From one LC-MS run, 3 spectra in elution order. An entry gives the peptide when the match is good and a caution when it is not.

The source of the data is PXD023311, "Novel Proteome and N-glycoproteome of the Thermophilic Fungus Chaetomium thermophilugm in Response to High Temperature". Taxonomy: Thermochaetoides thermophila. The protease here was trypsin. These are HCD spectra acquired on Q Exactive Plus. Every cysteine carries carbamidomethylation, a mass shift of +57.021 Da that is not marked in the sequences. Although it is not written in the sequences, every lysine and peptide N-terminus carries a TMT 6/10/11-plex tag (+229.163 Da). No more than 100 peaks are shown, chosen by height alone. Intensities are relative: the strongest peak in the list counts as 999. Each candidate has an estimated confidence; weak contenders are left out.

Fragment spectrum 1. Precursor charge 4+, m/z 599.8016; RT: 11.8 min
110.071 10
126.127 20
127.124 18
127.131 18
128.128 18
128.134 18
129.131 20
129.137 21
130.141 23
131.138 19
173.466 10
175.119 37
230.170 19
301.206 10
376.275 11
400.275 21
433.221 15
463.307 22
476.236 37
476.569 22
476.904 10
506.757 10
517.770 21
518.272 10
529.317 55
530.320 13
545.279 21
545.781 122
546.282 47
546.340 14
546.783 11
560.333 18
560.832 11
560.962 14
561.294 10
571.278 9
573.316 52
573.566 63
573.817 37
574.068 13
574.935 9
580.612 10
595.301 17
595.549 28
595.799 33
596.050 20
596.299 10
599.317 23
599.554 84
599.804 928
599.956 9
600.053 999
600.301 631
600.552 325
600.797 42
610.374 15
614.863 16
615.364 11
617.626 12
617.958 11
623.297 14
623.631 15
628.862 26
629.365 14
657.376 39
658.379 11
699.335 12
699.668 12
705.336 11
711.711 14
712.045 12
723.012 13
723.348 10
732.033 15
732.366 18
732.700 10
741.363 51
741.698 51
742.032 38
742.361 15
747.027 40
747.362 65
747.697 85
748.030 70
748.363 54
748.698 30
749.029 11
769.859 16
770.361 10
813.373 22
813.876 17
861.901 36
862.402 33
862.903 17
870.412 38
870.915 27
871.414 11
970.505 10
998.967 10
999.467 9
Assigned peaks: none
Best match: none found

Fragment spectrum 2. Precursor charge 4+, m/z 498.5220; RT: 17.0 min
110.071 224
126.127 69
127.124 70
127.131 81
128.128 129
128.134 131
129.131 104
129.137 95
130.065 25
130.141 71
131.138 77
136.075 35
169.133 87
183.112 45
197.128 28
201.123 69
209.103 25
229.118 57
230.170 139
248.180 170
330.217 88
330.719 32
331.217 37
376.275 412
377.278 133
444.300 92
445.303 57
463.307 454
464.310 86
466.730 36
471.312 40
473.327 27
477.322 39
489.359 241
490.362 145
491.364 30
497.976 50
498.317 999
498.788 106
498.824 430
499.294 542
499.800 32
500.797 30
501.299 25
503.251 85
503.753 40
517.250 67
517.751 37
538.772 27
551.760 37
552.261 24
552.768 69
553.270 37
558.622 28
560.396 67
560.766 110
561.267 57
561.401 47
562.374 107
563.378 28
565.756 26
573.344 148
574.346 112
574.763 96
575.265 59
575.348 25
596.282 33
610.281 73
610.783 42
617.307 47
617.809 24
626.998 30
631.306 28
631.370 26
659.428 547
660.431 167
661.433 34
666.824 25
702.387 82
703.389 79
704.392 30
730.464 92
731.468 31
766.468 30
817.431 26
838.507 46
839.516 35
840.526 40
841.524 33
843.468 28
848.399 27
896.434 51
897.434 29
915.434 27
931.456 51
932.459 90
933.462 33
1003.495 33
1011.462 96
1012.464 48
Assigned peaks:
y1+: 376.275
y2+: 463.307
y3+: 562.374
y4+: 659.428
y4++: 330.217
y5+: 730.464
b8++: 631.306
b9++: 666.824
imm. H: 110.071
imm. Y: 136.075
cleaved tag: 230.170
reporter: 126.127
reporter: 127.124
reporter: 127.131
reporter: 128.128
reporter: 128.134
reporter: 129.131
reporter: 129.137
reporter: 130.141
reporter: 131.138
y4++ isotope: 330.719
y1+ isotope: 377.278
y2+ isotope: 464.310
y3+ isotope: 563.378
y4+ isotope: 660.431
y4+ 2nd isotope: 661.433
y5+ isotope: 731.468
Best match: LDTESWYHAPVSK
ID confidence: favoured
Looks chimeric with: TLEENDALK (3+), giving b2+ 444.300, y2+ 489.359, y3+ 560.396, b3+ 573.344, b4+ 702.387, b6+ 931.456

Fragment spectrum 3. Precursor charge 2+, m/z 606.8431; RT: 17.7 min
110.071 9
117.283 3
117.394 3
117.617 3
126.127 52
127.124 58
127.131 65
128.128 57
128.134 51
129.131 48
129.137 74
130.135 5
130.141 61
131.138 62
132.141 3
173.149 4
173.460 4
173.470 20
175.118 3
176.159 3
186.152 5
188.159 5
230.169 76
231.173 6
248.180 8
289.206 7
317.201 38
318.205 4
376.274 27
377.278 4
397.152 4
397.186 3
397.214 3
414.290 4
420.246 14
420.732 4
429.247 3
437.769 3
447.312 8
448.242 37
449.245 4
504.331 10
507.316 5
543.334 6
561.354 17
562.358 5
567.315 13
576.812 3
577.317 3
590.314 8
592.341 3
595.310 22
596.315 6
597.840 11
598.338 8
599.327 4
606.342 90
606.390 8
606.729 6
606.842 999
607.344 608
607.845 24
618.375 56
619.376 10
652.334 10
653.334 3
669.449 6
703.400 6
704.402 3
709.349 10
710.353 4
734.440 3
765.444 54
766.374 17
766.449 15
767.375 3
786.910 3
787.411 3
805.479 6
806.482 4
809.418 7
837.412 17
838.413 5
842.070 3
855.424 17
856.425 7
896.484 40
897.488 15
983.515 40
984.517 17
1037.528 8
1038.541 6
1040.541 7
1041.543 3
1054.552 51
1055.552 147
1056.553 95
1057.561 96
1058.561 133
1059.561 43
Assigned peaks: none
Best match: unidentified